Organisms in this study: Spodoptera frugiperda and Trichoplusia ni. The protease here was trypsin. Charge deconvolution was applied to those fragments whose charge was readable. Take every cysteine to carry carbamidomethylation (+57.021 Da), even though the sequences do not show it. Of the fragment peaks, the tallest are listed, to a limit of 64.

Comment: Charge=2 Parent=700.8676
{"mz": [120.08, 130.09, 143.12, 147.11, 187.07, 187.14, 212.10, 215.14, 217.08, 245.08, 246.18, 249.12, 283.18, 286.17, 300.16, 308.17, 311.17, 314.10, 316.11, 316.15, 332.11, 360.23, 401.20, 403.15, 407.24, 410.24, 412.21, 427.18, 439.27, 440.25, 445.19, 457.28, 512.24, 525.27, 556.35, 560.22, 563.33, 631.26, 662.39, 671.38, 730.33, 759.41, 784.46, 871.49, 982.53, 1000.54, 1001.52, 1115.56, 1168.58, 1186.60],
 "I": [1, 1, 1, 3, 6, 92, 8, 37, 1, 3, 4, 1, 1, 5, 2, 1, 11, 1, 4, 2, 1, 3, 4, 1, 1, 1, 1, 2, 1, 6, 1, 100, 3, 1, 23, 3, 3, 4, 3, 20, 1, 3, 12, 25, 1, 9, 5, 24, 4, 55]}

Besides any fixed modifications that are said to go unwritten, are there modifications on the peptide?
None to report.

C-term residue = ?
K, lysine.

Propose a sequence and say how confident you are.
TLADESLDVPNVK (prob. 99%)

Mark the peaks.
- 147.11: y1
- 246.18: y2
- 360.23: y3
- 457.28: y4
- 556.35: y5
- 671.38: y6
- 784.46: y7
- 871.49: y8
- 1000.54: y9
- 1115.56: y10
- 1186.60: y11
- 215.14: b2
- 286.17: b3
- 401.20: b4
- 130.09: y1-NH3
- 439.27: y4-H2O
- 440.25: y4-NH3
- 982.53: y9-H2O
- 1168.58: y11-H2O
- 512.24: b5-H2O
- 187.14: a2
- 187.07: int AD
- 212.10: int PN
- 217.08: int ES
- 245.08: int DE
- 300.16: int LAD
- 311.17: int VPN
- 314.10: int DES-H2O
- 316.11: int ADE
- 316.15: int SLD
- 332.11: int DES
- 403.15: int ADES
- 410.24: int VPNV
- 445.19: int DESL

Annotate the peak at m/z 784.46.
The ion y7 gives the peak at m/z 784.46; it corresponds to the last 7 residues (LDVPNVK), charge 1+.

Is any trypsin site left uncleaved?
Zero.

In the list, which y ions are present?
y1, y2, y3, y4, y5, y6, y7, y8, y9, y10 and y11.